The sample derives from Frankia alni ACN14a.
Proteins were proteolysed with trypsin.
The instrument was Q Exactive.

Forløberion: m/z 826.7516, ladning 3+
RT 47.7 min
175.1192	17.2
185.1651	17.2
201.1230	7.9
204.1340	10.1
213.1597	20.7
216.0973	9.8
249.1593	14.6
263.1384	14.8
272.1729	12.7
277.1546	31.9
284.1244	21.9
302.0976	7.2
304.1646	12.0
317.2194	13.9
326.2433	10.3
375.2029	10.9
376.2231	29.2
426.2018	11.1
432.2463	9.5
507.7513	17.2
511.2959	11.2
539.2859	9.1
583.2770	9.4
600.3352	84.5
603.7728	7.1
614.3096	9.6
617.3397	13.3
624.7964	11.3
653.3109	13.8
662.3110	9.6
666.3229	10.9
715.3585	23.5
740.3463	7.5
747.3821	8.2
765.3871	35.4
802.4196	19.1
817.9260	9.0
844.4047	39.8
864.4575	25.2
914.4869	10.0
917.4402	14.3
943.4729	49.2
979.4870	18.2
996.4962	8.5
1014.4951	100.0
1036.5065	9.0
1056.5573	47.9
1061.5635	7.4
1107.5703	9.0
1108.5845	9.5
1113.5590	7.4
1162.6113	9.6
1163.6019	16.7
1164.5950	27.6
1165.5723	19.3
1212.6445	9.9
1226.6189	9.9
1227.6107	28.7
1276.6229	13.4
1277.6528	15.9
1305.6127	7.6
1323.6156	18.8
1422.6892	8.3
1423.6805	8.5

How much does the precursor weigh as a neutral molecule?
Taking the proton mass 1.00728 off the m/z and then multiplying by 3 gives 2477.233 Da.

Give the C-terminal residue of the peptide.
Lysine (K)

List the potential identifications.
IAGHTDAVVDGETGVLVEDPADLGK (confidence 99%)

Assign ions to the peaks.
{"y2": 204.1340, "y3": 317.2194, "y4": 432.2463, "y6": 600.3352, "y7": 715.3585, "y8": 844.4047, "y9": 943.4729, "y10": 1056.5573, "y12": 1212.6445, "b7": 666.3229, "b8": 765.3871, "b9": 864.4575, "b10": 979.4870, "b11": 1036.5065, "b12++": 583.2770, "b14": 1323.6156, "b14++": 662.3110, "b15": 1422.6892, "b17++": 817.9260, "b8-H2O": 747.3821, "b13-H2O++": 624.7964, "b14-H2O": 1305.6127, "b14-H2O++": 653.3109, "VL-CO internal": 185.1651, "VL internal": 213.1597, "DPA internal": 284.1244, "DGE internal": 302.0976, "b15 13C": 1423.6805}

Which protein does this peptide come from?
Glycosyl transferase (FRAAL1773, Q0RPV4), residues 366 to 390.

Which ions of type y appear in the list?
y2, y3, y4, y6, y7, y8, y9, y10 and y12.